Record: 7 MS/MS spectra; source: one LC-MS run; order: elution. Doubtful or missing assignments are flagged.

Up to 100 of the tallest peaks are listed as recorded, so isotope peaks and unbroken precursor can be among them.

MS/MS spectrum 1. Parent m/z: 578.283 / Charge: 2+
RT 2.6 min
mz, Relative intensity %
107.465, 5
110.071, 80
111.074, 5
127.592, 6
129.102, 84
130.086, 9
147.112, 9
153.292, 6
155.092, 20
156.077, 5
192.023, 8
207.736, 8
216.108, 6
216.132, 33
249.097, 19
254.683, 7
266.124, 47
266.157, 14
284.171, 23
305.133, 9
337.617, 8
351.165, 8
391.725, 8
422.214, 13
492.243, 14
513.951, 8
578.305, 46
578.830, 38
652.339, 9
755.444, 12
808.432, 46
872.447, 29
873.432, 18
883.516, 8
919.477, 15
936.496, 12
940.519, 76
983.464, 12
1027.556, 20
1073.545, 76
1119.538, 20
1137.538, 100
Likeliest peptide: not identified

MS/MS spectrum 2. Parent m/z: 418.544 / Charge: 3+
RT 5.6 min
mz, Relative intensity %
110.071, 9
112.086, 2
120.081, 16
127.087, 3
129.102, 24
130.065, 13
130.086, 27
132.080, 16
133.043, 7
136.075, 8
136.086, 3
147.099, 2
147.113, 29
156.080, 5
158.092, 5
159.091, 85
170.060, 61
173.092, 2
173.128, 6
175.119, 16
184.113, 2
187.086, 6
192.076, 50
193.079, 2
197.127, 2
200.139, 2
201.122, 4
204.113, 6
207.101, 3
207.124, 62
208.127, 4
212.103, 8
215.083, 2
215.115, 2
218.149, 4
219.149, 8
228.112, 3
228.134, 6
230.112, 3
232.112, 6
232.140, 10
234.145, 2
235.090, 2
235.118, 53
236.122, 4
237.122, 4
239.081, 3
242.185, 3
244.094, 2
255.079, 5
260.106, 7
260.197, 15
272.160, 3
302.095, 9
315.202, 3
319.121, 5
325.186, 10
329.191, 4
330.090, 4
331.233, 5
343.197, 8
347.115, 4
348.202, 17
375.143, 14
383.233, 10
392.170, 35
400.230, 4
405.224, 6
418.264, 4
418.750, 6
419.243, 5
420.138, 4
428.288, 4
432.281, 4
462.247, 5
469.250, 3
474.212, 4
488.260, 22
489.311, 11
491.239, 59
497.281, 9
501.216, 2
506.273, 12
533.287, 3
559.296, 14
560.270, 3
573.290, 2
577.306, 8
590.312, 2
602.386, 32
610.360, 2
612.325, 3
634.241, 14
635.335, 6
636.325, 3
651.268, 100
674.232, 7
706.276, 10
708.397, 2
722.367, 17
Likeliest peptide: unidentified

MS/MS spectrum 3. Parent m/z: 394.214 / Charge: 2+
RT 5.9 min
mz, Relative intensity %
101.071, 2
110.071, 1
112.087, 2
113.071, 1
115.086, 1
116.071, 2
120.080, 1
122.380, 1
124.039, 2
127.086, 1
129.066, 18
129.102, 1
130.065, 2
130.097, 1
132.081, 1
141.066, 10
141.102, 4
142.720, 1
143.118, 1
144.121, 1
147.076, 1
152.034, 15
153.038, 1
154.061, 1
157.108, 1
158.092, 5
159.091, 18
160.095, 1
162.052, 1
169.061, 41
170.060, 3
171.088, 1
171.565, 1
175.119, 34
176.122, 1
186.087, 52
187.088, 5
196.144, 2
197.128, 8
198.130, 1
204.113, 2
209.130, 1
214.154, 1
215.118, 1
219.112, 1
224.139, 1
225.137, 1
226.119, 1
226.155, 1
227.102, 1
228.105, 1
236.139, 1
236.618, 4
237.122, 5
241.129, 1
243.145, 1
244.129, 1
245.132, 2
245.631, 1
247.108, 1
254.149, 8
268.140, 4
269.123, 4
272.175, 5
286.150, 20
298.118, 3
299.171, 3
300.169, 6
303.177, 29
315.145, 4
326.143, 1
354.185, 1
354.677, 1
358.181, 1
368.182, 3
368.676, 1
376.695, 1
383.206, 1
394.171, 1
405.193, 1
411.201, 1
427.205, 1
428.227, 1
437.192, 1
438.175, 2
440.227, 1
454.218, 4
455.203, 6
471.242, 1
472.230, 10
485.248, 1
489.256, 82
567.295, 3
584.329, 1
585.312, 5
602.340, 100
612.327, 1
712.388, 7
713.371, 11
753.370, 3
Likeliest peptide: AGLGWQR, probability 20%; else AGGLWQR, probability 15%
Two adjacent residues could be the other way round.
Ions assigned under the best match: a2 at 101.071, imm. R-NH3 at 112.087, b2 at 129.066, y1-H2O at 157.108, y1-NH3 at 158.092, imm. W at 159.091, imm. W isotope at 160.095, y1 at 175.119, y1 isotope at 176.122, a3 at 214.154, b3-H2O at 224.139, y2-NH3 at 286.150, b4 at 299.171, y2 at 303.177, y3-H2O at 471.242, y3-NH3 at 472.230, b5 at 485.248, y3 at 489.256

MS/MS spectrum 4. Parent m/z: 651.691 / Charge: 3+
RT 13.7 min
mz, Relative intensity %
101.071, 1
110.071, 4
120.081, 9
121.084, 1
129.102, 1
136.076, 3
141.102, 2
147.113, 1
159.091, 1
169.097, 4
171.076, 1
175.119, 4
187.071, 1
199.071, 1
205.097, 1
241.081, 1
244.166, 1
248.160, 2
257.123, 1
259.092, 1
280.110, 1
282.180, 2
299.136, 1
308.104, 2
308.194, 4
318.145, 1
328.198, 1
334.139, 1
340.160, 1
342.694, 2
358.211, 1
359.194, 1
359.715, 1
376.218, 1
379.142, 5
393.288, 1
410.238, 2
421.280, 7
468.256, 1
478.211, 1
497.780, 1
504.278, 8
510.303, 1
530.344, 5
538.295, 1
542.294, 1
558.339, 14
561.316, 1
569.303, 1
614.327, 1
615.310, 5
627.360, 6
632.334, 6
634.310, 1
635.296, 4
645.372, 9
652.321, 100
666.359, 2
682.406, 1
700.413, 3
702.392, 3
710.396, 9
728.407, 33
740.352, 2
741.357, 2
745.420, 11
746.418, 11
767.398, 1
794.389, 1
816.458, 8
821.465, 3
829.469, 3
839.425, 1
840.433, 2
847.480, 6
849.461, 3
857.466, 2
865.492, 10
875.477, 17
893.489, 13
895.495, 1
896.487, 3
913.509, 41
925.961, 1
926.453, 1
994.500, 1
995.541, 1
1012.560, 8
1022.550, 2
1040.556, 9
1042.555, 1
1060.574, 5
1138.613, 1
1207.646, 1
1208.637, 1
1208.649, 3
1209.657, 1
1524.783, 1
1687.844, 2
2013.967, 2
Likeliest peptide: unidentified

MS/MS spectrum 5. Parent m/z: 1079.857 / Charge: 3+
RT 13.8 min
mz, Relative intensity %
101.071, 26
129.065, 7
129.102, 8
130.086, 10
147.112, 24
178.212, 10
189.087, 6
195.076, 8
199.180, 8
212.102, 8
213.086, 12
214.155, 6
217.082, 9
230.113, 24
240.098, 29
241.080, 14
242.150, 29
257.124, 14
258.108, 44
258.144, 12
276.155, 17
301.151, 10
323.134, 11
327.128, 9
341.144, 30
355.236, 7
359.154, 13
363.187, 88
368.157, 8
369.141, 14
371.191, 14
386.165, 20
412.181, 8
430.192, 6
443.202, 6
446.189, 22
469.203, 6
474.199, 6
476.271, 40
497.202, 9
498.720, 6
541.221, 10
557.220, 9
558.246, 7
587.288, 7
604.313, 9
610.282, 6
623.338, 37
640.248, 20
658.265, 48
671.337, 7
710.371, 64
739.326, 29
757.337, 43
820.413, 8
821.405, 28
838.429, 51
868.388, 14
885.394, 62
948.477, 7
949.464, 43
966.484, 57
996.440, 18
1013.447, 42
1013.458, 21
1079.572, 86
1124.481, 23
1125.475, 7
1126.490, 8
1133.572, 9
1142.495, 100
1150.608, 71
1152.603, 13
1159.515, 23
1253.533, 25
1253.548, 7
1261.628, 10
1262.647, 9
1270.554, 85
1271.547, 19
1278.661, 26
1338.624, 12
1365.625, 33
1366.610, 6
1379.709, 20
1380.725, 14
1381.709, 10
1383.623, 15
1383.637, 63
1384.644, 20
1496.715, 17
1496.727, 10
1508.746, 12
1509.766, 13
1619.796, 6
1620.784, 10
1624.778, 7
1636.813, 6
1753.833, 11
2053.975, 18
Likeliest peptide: unknown

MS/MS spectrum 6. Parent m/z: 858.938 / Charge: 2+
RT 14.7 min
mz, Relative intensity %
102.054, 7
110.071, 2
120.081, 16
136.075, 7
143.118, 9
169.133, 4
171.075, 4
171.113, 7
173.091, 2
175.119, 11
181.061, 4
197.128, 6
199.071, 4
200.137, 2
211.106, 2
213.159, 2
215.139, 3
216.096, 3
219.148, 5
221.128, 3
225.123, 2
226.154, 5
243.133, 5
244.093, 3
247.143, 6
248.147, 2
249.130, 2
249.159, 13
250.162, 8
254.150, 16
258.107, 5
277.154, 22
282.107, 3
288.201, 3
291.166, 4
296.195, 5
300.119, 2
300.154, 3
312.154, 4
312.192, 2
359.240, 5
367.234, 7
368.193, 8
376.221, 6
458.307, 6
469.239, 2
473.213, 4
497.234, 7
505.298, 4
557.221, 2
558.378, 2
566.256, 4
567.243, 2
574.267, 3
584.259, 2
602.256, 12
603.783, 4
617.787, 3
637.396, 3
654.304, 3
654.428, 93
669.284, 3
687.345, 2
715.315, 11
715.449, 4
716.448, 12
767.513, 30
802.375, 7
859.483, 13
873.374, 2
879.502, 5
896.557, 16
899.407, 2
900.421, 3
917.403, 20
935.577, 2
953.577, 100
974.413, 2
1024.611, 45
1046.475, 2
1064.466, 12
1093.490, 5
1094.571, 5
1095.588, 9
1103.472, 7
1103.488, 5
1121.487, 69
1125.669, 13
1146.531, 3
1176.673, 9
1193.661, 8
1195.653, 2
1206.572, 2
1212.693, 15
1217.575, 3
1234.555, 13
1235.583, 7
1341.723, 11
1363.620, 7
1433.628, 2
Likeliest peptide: no confident match

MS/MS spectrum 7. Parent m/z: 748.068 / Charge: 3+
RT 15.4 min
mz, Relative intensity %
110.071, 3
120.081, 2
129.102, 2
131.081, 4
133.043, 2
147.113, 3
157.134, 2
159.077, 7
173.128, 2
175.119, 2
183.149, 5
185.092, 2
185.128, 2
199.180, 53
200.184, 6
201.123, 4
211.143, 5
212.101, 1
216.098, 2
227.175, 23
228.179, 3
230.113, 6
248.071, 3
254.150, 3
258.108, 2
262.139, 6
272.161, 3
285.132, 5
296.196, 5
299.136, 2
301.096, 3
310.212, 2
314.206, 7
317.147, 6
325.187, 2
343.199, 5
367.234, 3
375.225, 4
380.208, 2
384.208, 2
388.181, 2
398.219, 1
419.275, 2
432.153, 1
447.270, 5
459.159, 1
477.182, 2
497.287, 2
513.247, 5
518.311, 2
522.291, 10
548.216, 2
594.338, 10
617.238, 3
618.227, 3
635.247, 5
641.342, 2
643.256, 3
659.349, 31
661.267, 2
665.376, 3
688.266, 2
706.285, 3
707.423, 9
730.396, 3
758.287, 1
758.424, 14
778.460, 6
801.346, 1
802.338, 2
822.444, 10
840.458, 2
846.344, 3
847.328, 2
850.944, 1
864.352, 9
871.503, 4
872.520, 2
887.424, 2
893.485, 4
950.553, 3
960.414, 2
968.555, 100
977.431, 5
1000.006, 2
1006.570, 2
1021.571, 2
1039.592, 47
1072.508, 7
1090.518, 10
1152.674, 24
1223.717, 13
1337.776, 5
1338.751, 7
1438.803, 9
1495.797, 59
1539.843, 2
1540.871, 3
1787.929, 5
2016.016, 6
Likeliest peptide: no confident match

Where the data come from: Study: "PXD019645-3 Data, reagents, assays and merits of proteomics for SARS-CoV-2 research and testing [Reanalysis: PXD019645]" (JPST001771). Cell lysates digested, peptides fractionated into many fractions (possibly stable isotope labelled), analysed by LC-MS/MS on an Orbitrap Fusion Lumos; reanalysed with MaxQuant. Conditions of this sample: material: cells. Digestion protease: trypsin. What were the spectra measured on? Orbitrap Fusion Lumos.